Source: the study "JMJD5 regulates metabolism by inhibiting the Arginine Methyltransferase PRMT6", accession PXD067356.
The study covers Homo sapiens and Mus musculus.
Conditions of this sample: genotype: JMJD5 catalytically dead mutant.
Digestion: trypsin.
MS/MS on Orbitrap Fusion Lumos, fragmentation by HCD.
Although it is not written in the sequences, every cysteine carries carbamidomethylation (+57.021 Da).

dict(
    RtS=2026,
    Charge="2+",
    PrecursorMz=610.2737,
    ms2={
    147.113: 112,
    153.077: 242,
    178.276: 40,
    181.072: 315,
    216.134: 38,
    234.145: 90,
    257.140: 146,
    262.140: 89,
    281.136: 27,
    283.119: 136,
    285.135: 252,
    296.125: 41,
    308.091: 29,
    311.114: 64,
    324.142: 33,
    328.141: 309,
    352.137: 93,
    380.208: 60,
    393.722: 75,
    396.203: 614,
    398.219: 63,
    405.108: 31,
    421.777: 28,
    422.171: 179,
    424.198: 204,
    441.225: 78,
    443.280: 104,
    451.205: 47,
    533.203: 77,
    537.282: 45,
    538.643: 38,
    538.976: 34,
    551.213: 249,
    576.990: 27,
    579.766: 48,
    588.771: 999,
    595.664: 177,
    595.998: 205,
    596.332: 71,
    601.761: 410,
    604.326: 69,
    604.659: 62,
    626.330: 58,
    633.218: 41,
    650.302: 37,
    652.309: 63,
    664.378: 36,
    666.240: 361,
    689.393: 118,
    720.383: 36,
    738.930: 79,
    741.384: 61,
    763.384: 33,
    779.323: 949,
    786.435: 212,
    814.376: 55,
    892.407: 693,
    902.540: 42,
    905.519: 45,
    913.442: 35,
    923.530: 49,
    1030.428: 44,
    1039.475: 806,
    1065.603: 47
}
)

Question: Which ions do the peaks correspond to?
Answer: 147.113 is y(1)+ +K, 262.140 is y(2)+ +D, 422.171 is y(3)+ +C, 551.213 is y(4)+ +E, 666.240 is y(5)+ +D, 779.323 is y(6)+ +L, 892.407 is y(7)+ +I, 1039.475 is y(8)+ +F, 181.072 is b(1)+ +(carb)-H, 328.141 is b(2)+ +F, 441.225 is b(3)+ +I, 533.203 is y(4)-H2O+, 153.077 is a(1)+, 601.761 is precursor-NH3++, 405.108 is int. DEC

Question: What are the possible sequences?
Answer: (carb)-HFILDECDK
Assignment confidence: probable

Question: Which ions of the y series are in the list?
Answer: y1, y2, y3, y4, y5, y6, y7 and y8.